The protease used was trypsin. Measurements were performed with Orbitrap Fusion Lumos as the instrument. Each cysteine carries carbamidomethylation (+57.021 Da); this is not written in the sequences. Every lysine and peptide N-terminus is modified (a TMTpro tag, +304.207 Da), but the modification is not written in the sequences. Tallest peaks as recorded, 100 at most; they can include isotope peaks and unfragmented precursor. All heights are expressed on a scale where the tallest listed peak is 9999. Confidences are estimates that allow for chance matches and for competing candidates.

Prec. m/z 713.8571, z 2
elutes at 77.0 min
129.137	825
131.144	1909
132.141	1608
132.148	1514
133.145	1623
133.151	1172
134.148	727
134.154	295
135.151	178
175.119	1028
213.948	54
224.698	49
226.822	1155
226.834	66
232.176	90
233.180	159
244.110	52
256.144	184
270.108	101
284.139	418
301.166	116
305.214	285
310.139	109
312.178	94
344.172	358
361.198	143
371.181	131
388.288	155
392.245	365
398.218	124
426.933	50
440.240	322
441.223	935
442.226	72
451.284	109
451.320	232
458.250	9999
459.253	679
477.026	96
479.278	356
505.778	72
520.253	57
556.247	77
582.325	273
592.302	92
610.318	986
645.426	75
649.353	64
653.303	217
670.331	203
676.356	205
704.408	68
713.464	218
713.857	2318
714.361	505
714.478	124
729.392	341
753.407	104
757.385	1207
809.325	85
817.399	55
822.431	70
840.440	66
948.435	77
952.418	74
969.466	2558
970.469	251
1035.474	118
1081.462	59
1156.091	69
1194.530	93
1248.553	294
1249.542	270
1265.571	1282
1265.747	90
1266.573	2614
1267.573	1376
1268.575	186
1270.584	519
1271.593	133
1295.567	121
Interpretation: SSMFPDPWR
Match confidence: 0.99
Modifications: only the fixed ones; Precursor error: -2.7 ppm; Backbone bonds with an ion: 7 of 8; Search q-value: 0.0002; Precursor neutral mass: 1425.700 Da
Annotated peaks:
458.250	y3
969.466	b6
713.857	precursor++
131.144	tag reporter
133.145	tag reporter
132.141	tag reporter
132.148	tag reporter
757.385	b4
133.151	tag reporter
175.119	y1
610.318	b3
441.223	y3-NH3
129.137	tag reporter
134.148	tag reporter
459.253	y3 isotope
714.361	precursor++ isotope
284.139	internal PW
392.245	b1
344.172	y2-NH3
479.278	b2
729.392	a4
440.240	y3-H2O
134.154	tag reporter
305.214	tag ion
582.325	a3
970.469	b6 isotope
653.303	y5-NH3
670.331	y5
256.144	internal PW-CO
135.151	tag reporter
361.198	y2
1035.474	y8
310.139	internal PDP
451.284	a2
592.302	b3-H2O
556.247	y4-NH3
948.435	y7
442.226	y3-NH3 isotope
817.399	y6